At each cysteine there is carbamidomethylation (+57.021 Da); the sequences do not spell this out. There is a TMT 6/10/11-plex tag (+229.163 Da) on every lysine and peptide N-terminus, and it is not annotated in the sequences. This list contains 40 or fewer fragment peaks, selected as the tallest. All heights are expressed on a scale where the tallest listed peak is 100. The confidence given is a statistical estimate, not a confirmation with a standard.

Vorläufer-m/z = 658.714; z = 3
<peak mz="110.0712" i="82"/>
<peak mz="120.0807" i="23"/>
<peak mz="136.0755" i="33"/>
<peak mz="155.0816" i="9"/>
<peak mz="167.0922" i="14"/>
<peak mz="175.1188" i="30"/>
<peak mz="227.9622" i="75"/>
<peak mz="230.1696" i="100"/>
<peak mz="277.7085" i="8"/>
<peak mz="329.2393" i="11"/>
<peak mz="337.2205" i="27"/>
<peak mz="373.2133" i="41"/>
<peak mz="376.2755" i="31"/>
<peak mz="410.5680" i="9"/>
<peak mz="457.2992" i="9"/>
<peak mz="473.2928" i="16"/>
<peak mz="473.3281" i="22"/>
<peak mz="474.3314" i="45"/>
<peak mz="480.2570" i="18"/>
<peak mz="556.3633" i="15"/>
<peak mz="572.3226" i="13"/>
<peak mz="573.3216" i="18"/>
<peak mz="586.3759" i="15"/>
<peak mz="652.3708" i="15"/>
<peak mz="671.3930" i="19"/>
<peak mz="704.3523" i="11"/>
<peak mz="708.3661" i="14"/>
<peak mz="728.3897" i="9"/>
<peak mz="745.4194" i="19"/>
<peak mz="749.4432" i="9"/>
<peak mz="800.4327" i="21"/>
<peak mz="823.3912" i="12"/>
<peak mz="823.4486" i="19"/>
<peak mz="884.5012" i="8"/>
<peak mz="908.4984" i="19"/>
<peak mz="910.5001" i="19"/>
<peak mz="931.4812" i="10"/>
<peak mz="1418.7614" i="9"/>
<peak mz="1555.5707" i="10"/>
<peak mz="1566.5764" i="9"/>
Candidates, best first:
1) VQVDEMQAQLAKR: 0.99
Calculated mass: 1973.1134 Da | Cleavages seen: 7 of 12 | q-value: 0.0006 | Observed mass: 1973.120 Da
Peak labels:
<peak mz="110.0712" i="82"/> (unknown)
<peak mz="120.0807" i="23"/> (unknown)
<peak mz="136.0755" i="33"/> (unknown)
<peak mz="155.0816" i="9"/> (unknown)
<peak mz="167.0922" i="14"/> (unknown)
<peak mz="175.1188" i="30"/> (y1)
<peak mz="227.9622" i="75"/> (unknown)
<peak mz="230.1696" i="100"/> (tag ion)
<peak mz="277.7085" i="8"/> (unknown)
<peak mz="329.2393" i="11"/> (b1)
<peak mz="337.2205" i="27"/> (unknown)
<peak mz="373.2133" i="41"/> (unknown)
<peak mz="376.2755" i="31"/> (unknown)
<peak mz="410.5680" i="9"/> (unknown)
<peak mz="457.2992" i="9"/> (b2)
<peak mz="473.2928" i="16"/> (unknown)
<peak mz="473.3281" i="22"/> (unknown)
<peak mz="474.3314" i="45"/> (unknown)
<peak mz="480.2570" i="18"/> (unknown)
<peak mz="556.3633" i="15"/> (b3)
<peak mz="572.3226" i="13"/> (unknown)
<peak mz="573.3216" i="18"/> (unknown)
<peak mz="586.3759" i="15"/> (unknown)
<peak mz="652.3708" i="15"/> (y9^2+)
<peak mz="671.3930" i="19"/> (b4)
<peak mz="704.3523" i="11"/> (unknown)
<peak mz="708.3661" i="14"/> (unknown)
<peak mz="728.3897" i="9"/> (unknown)
<peak mz="745.4194" i="19"/> (unknown)
<peak mz="749.4432" i="9"/> (unknown)
<peak mz="800.4327" i="21"/> (b5)
<peak mz="823.3912" i="12"/> (unknown)
<peak mz="823.4486" i="19"/> (y12^2+)
<peak mz="884.5012" i="8"/> (unknown)
<peak mz="908.4984" i="19"/> (unknown)
<peak mz="910.5001" i="19"/> (unknown)
<peak mz="931.4812" i="10"/> (b6)
<peak mz="1418.7614" i="9"/> (y10)
<peak mz="1555.5707" i="10"/> (unknown)
<peak mz="1566.5764" i="9"/> (unknown)

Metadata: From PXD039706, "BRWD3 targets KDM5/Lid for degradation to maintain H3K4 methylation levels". Source species: Drosophila melanogaster. Conditions of this sample: material: embryos; time: 18-24 h after egg laying; extract: anti-HA immunoprecipitation; mixed conditions: BRWD3-HA IP and Oregon-R control IP, 3 replicates each. The protease here was trypsin. The peptide ions were fragmented by HCD; the mass spectrometer was Orbitrap Fusion.